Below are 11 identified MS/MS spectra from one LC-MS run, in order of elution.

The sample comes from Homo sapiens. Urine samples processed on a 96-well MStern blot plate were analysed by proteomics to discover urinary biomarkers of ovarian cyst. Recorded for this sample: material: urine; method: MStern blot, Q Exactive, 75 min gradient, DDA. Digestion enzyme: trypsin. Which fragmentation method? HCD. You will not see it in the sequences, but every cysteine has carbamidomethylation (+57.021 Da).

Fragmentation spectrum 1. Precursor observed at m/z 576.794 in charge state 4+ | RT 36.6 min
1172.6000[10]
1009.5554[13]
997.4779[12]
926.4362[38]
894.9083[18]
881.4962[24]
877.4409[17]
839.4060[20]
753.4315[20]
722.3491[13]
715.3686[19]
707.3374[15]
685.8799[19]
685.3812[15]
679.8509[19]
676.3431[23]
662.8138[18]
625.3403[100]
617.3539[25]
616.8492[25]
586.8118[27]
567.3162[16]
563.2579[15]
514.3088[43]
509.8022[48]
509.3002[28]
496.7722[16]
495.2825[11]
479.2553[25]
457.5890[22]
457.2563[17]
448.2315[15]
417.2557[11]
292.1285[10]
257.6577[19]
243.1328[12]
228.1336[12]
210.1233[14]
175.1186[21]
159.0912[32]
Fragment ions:
175.1186: y1
625.3403: y6
753.4315: y7
881.4962: y8
1009.5554: y9
586.8118: y10²⁺
679.8509: y11²⁺
715.3686: y12²⁺
159.0912: imm(W)
Matches: {"ASQSVSSNLAWYQQKPGQAPR at M+1": "probable"}
Monoisotopic mass: 2302.1454 Da

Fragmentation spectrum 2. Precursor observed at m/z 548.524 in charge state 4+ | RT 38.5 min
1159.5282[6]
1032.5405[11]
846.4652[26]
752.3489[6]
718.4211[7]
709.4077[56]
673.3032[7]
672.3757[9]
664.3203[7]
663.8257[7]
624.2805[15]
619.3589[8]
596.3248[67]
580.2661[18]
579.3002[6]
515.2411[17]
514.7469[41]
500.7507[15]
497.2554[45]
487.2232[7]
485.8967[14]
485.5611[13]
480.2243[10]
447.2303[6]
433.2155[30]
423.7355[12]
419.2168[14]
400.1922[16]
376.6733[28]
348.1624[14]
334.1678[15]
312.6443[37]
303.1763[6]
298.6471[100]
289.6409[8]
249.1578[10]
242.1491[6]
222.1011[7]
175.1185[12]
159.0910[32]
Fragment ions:
175.1185: y1
303.1763: y2
497.2554: y4
596.3248: y5
709.4077: y6
846.4652: y7
423.7355: y7²⁺
1032.5405: y8
663.8257: y10²⁺
400.1922: b4
487.2232: b5
624.2805: b6
312.6443: b6²⁺
348.1624: b7²⁺
376.6733: b8²⁺
433.2155: b9²⁺
514.7469: b10²⁺
1159.5282: b11
580.2661: b11²⁺
673.3032: b12²⁺
480.2243: y4-NH3
579.3002: y5-NH3
242.1491: int. AGL
159.0910: imm(W)
Matches: {"GARDSHAGLYMWHLVGHQR": "confident"}
Monoisotopic mass: 2190.0654 Da | Protein match: Secreted and transmembrane protein 1 (SECTM1, Q8WVN6) | Protein's organism: Homo sapiens

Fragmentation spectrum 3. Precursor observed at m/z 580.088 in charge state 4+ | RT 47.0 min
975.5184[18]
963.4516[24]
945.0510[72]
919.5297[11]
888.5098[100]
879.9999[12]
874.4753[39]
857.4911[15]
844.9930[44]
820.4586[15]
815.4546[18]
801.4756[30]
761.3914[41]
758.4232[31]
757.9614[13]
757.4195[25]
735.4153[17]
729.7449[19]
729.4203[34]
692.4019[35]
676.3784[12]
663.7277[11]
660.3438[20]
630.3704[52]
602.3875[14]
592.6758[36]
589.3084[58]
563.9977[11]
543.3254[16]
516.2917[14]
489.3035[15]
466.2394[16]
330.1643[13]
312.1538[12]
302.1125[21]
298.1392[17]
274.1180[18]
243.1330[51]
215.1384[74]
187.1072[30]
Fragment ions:
489.3035: y5
602.3875: y6
757.9614: y14²⁺
801.4756: y15²⁺
844.9930: y16²⁺
888.5098: y17²⁺
592.6758: y17³⁺
945.0510: y18²⁺
630.3704: y18³⁺
692.4019: y20³⁺
735.4153: y21³⁺
243.1330: b2
330.1643: b3
879.9999: y17-NH3²⁺
312.1538: b3-H2O
215.1384: a2
187.1072: int. SV
Matches: {"IESVLSSSGKRLGCIKIAASLK": "probable"}
Monoisotopic mass: 2316.3199 Da | Protein match: Ganglioside GM2 activator (GM2A, P17900) | Protein's organism: Homo sapiens

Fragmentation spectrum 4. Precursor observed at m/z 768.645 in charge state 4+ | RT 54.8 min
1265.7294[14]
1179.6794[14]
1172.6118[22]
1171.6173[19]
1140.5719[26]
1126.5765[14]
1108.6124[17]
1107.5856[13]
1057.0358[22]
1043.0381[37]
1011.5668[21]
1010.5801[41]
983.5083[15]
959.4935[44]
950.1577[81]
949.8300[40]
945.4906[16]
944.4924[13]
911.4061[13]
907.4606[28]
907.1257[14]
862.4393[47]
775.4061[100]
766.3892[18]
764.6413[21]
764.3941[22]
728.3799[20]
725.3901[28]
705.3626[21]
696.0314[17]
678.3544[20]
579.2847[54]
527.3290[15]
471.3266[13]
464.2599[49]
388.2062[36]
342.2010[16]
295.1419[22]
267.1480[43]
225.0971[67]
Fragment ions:
464.2599: y4
579.2847: y5
678.3544: y6
775.4061: y7
388.2062: y7²⁺
862.4393: y8
959.4935: y9
907.1257: y22³⁺
949.8300: y23³⁺
225.0971: b2
983.5083: b15²⁺
1057.0358: b16²⁺
766.3892: b18³⁺
1140.5719: b18-NH3²⁺
907.4606: y22³⁺ M+1
950.1577: y23³⁺ M+1
Matches: {"SHKWDRELISERWKNFPSPVDAAFR": "probable"}
Monoisotopic mass: 3070.5526 Da | Protein match: Hemopexin (HPX, P02790) | Protein's organism: Homo sapiens

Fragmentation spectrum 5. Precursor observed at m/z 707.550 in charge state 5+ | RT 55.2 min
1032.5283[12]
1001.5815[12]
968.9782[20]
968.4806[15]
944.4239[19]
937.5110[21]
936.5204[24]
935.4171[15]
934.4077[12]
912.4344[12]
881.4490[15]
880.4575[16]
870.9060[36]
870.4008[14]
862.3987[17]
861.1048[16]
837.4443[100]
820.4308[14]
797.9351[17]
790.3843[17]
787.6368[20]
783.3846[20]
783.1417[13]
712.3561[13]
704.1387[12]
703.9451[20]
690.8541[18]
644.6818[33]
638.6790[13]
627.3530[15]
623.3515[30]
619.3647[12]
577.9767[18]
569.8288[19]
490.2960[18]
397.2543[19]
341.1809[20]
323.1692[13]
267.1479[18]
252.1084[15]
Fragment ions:
490.2960: y5
627.3530: y6
1001.5815: y9
569.8288: y10²⁺
619.3647: y11²⁺
968.4806: y16²⁺
1032.5283: y17²⁺
861.1048: y21³⁺
934.4077: b8-H2O
790.3843: b13-H2O²⁺
703.9451: precursor-NH3⁵⁺
935.4171: b8-H2O M+1
968.9782: y16²⁺ M+1
Matches: {"EGSIWNHQPCFLKDWEMHVHFKVHGTGKK at M+1": "probable"}
Monoisotopic mass: 3531.7081 Da | Protein match: Vesicular integral-membrane protein VIP36 (LMAN2, Q12907) | Protein's organism: Homo sapiens

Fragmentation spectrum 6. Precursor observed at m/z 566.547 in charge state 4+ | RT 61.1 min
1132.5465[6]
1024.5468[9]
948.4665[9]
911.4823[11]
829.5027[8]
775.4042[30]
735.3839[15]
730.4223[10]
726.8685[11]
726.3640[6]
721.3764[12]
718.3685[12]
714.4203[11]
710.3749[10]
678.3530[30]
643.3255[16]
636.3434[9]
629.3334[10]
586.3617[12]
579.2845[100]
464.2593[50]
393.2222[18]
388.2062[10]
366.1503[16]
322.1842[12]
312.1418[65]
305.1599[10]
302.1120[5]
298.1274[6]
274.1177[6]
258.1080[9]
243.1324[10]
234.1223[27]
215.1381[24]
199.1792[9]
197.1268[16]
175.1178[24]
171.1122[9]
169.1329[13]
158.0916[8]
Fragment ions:
175.1178: y1
322.1842: y2
393.2222: y3
464.2593: y4
579.2845: y5
678.3530: y6
775.4042: y7
388.2062: y7²⁺
243.1324: b2
158.0916: y1-NH3
305.1599: y2-NH3
710.3749: b6-H2O
1024.5468: b8-H2O
215.1381: a2
169.1329: int. PV-CO
197.1268: int. PV
258.1080: int. DAA
Matches: {"ELISERWKNFPSPVDAAFR at M+1": "probable"}
Monoisotopic mass: 2261.1593 Da | Protein match: Hemopexin (HPX, P02790) | Protein's organism: Homo sapiens

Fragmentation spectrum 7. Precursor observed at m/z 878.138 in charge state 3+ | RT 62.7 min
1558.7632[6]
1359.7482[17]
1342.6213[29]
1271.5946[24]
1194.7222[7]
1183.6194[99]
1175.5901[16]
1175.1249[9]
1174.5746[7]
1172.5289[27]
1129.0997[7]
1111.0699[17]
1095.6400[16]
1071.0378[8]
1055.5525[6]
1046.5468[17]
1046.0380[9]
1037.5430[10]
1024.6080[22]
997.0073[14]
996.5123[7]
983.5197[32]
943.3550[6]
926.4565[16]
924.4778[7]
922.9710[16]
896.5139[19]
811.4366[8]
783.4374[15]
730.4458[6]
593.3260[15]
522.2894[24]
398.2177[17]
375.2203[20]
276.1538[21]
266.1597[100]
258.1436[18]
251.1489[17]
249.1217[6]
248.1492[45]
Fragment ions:
276.1538: y2
375.2203: y3
522.2894: y4
593.3260: y5
811.4366: y7
926.4565: y8
1172.5289: y10
1271.5946: y11
1342.6213: y12
1071.0378: y19²⁺
1183.6194: y21²⁺
266.1597: b2
730.4458: b13²⁺
1055.5525: b19²⁺
1129.0997: b20²⁺
258.1436: y2-H2O
1175.1249: y21-NH3²⁺
248.1492: b2-H2O
1046.5468: b19-H2O²⁺
Matches: {"HKPKATKEQLKAVMDDFAAFVEK at M+1": "probable"}
Monoisotopic mass: 2630.3890 Da | Protein match: Albumin (ALB, P02768) | Protein's organism: Homo sapiens

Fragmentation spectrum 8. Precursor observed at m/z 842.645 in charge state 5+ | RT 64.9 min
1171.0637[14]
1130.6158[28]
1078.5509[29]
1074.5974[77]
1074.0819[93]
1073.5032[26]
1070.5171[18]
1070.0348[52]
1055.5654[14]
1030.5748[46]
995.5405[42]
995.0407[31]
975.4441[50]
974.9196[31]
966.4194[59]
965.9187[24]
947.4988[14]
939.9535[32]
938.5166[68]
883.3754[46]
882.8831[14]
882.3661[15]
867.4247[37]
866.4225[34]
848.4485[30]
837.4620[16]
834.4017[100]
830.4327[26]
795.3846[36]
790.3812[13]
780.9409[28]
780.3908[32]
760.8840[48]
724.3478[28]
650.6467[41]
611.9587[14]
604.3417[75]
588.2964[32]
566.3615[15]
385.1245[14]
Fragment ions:
604.3417: y5
780.9409: y13²⁺
837.4620: y14²⁺
938.5166: y16²⁺
995.0407: y17²⁺
1030.5748: y18²⁺
1074.0819: y19²⁺
1130.6158: y20²⁺
760.8840: b15²⁺
834.4017: b16²⁺
939.9535: b18²⁺
650.6467: b19³⁺
995.5405: y17²⁺ M+1
Matches: {"KVADALTNAVAHVDDM[+15.9949]PNALSALSDLHAHKLRVDPVNFK": "probable"}
Monoisotopic mass: 4208.1801 Da | Protein match: Hemoglobin subunit alpha (HBA1, P69905) | Protein's organism: Homo sapiens

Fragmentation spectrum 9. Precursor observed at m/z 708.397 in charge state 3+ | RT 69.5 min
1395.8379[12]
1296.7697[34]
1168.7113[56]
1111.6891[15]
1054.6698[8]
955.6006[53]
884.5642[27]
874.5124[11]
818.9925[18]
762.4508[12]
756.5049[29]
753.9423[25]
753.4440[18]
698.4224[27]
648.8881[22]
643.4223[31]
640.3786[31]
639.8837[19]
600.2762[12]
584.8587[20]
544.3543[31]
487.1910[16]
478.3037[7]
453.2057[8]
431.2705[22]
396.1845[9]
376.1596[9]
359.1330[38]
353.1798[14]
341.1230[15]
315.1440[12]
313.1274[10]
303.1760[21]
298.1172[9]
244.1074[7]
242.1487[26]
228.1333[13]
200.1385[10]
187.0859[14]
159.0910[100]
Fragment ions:
303.1760: y3
431.2705: y4
544.3543: y5
643.4223: y6
756.5049: y7
884.5642: y8
955.6006: y9
478.3037: y9²⁺
1054.6698: y10
1111.6891: y11
1168.7113: y12
584.8587: y12²⁺
1296.7697: y13
648.8881: y13²⁺
1395.8379: y14
698.4224: y14²⁺
762.4508: y15²⁺
818.9925: y16²⁺
359.1330: b3
487.1910: b4
600.2762: b5
640.3786: y13-NH3²⁺
753.9423: y15-NH3²⁺
874.5124: y17-NH3²⁺
341.1230: b3-H2O
200.1385: int. QV-CO
228.1333: int. QV
242.1487: int. QL
244.1074: int. GW
315.1440: int. WQ
159.0910: imm(W)
Matches: {"DGWQLQVQGGVAQLVIKGAR": "confident"}
Monoisotopic mass: 2122.1647 Da | Protein match: Secreted and transmembrane protein 1 (SECTM1, Q8WVN6) | Protein's organism: Homo sapiens

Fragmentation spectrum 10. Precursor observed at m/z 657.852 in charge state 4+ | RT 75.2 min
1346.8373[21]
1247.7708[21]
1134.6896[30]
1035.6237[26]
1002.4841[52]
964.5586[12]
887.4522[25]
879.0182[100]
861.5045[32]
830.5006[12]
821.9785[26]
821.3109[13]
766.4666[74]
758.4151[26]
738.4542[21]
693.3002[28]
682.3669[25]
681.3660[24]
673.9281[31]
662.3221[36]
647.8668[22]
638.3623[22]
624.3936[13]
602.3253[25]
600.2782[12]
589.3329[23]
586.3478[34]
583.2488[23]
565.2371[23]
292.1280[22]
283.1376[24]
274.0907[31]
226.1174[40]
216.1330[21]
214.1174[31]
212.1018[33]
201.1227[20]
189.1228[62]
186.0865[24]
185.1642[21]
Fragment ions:
1035.6237: y9
1134.6896: y10
1247.7708: y11
624.3936: y11²⁺
1346.8373: y12
673.9281: y12²⁺
766.4666: y14²⁺
830.5006: y15²⁺
879.0182: y16²⁺
586.3478: y16³⁺
682.3669: y18³⁺
186.0865: b2
583.2488: b5
821.9785: y15-NH3²⁺
565.2371: b5-H2O
693.3002: b6-H2O
201.1227: int. SI
216.1330: int. SK
226.1174: int. PQ
283.1376: int. PQG
292.1280: int. YQ
Matches: {"QGFSYQCPQGQVIVAVRSIFSKK at M+1": "probable"}
Monoisotopic mass: 2626.3690 Da | Protein match: Dermatopontin (DPT, Q07507) | Protein's organism: Homo sapiens

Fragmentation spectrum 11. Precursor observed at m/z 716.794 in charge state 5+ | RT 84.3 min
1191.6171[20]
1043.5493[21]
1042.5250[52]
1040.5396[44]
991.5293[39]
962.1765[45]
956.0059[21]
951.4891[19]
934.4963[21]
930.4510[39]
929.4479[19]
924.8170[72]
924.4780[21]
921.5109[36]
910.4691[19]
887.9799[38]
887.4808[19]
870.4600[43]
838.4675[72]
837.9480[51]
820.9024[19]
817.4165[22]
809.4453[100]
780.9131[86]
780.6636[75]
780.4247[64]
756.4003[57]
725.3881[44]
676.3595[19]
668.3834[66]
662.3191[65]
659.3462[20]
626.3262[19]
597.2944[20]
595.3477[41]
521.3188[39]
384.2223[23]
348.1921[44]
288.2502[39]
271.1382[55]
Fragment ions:
780.4247: y6
837.9480: y15²⁺
887.4808: y16²⁺
956.0059: y17²⁺
991.5293: y18²⁺
924.4780: y24³⁺
962.1765: y25³⁺
348.1921: b3
659.3462: b17³⁺
887.9799: y16²⁺ M+1
924.8170: y24³⁺ M+1
Matches: {"YALLPHLYTLFHQAHVAGETVARPLFLEFPK at M+1": "probable"}
Monoisotopic mass: 3577.9238 Da | Protein match: Lysosomal alpha-glucosidase (GAA, P10253) | Protein's organism: Homo sapiens